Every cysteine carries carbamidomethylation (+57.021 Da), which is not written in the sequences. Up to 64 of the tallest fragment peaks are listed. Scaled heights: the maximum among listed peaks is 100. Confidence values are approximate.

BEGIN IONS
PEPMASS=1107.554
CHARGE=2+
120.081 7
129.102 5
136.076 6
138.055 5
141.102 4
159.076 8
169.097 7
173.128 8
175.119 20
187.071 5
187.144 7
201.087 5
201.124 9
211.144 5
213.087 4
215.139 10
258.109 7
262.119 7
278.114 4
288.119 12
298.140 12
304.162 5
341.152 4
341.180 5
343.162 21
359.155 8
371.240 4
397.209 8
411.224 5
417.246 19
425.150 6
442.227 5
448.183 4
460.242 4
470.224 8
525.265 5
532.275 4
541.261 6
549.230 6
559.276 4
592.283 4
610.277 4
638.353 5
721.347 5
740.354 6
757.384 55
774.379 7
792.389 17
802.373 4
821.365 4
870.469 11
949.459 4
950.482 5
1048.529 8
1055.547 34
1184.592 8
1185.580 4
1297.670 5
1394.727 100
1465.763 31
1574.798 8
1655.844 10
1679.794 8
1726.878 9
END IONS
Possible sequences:
- SLTGEAW[+3.9949]APLEGQLPQDLER, probability 0.90
Modified residues: oxidation to kynurenine on W7
Order not fixed by the main ion series: S1-L2, T3-E5, G12-Q13, P15-Q16
Fragment matches:
| m/z | ion |
|---|---|
| 175.119 | y1 |
| 304.162 | y2 |
| 417.246 | y3 |
| 532.275 | y4 |
| 757.384 | y6 |
| 870.469 | y7 |
| 1055.547 | y9 |
| 1184.592 | y10 |
| 1297.670 | y11 |
| 1394.727 | y12 |
| 1465.763 | y13 |
| 1655.844 | y14 |
| 1726.878 | y15 |
| 201.124 | b2 |
| 559.276 | b6 |
| 740.354 | y6-NH3 |
| 341.180 | b4-H2O |
| 470.224 | b5-H2O |
| 541.261 | b6-H2O |
| 802.373 | b8-H2O |
| 173.128 | a2 |
| 141.102 | int. AP-CO |
| 159.076 | int. TG |
| 169.097 | int. AP |
| 187.071 | int. GE |
| 187.144 | int. LT-CO |
| 201.087 | int. EA |
| 211.144 | int. PL |
| 215.139 | int. LT |
| 258.109 | int. GEA |
| 262.119 | int. AW[+3.9949] |
| 288.119 | int. TGE |
| 359.155 | int. TGEA |
| 397.209 | int. PLEG |
| 411.224 | int. APLE |
| 448.183 | int. GEAW[+3.9949] |
| 525.265 | int. PLEGQ |
| 638.353 | int. PLEGQL |

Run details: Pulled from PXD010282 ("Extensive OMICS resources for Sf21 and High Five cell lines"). Organisms in this study: Spodoptera frugiperda and Trichoplusia ni. Enzyme: trypsin. Where isotope peaks gave a fragment's charge, it was converted to its singly charged m/z.